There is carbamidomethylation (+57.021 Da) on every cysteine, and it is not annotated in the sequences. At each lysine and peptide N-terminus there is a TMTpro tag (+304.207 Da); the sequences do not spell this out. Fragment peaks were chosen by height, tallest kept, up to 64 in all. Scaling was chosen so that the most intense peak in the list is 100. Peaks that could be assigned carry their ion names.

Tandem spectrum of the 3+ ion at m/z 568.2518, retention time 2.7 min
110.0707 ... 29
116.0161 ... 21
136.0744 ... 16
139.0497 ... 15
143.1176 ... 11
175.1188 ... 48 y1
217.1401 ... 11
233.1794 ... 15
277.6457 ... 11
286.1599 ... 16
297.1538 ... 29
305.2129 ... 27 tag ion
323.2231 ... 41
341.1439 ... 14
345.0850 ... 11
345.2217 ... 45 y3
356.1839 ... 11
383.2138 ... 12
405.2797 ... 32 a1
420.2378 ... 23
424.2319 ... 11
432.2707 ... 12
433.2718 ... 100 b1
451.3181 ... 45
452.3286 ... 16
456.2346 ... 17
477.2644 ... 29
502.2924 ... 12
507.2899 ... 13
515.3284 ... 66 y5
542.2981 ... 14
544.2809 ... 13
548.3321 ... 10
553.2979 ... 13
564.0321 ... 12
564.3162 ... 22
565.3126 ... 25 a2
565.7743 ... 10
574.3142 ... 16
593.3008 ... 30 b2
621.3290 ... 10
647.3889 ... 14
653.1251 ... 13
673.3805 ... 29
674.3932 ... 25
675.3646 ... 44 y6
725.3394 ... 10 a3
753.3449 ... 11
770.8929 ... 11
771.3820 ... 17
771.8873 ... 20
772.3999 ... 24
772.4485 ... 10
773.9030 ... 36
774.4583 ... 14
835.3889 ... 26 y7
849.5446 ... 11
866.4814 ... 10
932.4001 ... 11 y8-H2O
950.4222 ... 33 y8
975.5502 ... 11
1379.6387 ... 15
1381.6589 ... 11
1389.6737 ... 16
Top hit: QCCDCCGLGLR [0.99]
Modified residues: only the fixed ones; Elemental formula: C59[13C]7H112N20[15N]2O22S4; Calculated mass: 1701.7380 Da; Precursor mass error: -2.6 ppm; Bonds covered: 8 of 10; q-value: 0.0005; Observed mass: 1701.734 Da; Residues the ladder does not order: G7-L8, G9-L10

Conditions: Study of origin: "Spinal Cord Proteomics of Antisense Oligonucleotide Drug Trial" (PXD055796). The specimen is from Homo sapiens. Sample details: run type: fraction series; material: spinal cord tissue; extract: high-pH reversed-phase peptide fraction; fraction: 60. Enzyme: trypsin. The fragmentation method was HCD, and the measurements were made on Orbitrap Astral.